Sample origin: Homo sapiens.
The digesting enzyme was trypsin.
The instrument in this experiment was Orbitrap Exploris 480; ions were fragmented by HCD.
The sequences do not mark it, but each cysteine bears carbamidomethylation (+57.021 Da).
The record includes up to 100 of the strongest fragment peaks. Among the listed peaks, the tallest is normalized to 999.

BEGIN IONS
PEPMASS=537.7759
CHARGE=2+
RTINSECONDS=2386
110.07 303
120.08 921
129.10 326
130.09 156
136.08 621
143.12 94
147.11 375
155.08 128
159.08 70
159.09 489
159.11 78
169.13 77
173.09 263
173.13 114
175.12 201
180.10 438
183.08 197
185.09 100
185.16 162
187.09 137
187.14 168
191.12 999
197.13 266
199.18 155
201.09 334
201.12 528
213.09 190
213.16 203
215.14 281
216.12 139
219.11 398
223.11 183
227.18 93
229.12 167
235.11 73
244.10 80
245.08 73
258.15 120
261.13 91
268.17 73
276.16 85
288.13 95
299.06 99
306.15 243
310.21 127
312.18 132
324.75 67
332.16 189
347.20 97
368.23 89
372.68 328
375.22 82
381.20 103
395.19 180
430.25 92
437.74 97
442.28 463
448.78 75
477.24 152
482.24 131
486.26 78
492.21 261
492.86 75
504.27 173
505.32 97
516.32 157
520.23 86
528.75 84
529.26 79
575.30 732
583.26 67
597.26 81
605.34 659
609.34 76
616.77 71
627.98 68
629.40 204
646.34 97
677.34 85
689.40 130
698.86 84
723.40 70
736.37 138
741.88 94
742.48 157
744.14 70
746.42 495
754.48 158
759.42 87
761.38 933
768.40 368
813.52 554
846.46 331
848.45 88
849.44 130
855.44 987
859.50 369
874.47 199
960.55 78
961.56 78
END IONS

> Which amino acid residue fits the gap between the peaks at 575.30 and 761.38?
The spacing of 186.08 matches tryptophan (W), whose residue mass is 186.08.

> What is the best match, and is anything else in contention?
EAIWAEVEK
Probability: 99%

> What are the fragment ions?
y_6+: 761.38
y_5+: 575.30
imm(W): 159.09
y_1+: 147.11
b_2+: 201.09
y_6-NH3++: 372.68
y_1-H2O+: 129.10
a_2+: 173.09
y_7+: 874.47
b_2-H2O+: 183.08
y_4+: 504.27
y_1-NH3+: 130.09
b_4-H2O+: 482.24
y_2-H2O+: 258.15
y_6++: 381.20
y_7++: 437.74
y_2+: 276.16
y_3+: 375.22
y_4-H2O+: 486.26
Apparently also in the isolation window: AFSYYGPLR [z=2] - y_1+ 175.12, b_2+ 219.11, b_3+ 306.15, y_4+ 442.28, y_5+ 605.34, y_6+ 768.40, y_7+ 855.44